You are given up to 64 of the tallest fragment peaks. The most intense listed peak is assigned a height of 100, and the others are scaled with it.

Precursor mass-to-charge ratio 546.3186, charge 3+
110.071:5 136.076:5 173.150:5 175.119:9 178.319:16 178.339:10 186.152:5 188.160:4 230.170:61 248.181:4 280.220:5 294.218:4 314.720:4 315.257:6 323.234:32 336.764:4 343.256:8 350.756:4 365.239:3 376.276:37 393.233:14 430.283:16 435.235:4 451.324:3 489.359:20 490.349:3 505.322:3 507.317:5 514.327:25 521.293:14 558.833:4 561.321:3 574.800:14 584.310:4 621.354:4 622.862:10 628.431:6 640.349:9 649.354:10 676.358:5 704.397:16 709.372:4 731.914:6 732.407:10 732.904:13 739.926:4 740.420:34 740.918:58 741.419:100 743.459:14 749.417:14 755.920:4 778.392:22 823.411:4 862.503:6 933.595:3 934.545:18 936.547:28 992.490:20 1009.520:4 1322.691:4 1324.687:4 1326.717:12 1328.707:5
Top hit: [+229.1629]-YQQEVDRIK[+229.1629]
Probability correct: 99%
Mods: a TMT 6/10/11-plex tag on the N-terminus and a TMT 6/10/11-plex tag on K9
Chemical formula: C67[13C]8H123N17[15N]2O21
Calculated monoisotopic mass: 1635.9350 Da
Fragment annotation:
376.276,y_1+
489.359,y_2+
323.234,y_3++
430.283,y_5++
558.833,y_7++
622.862,y_8++
393.233,b_1+
521.293,b_2+
649.354,b_3+
778.392,b_4+
992.490,b_6+
574.800,b_7++
628.431,y_3-NH3+
314.720,y_3-NH3++
743.459,y_4-NH3+
365.239,a_1+
621.354,a_3+
136.076,imm. Y
230.170,cleaved tag

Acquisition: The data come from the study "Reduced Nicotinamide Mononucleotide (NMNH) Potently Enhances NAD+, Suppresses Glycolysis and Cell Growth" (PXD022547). The sample material stems from Homo sapiens. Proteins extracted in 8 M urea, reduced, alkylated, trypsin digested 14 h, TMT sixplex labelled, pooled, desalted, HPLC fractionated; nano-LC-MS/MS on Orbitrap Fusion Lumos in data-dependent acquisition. Sample conditions: material: cultured cells. Proteolysis: trypsin. Spectra from Orbitrap Fusion Lumos, fragmentation method HCD.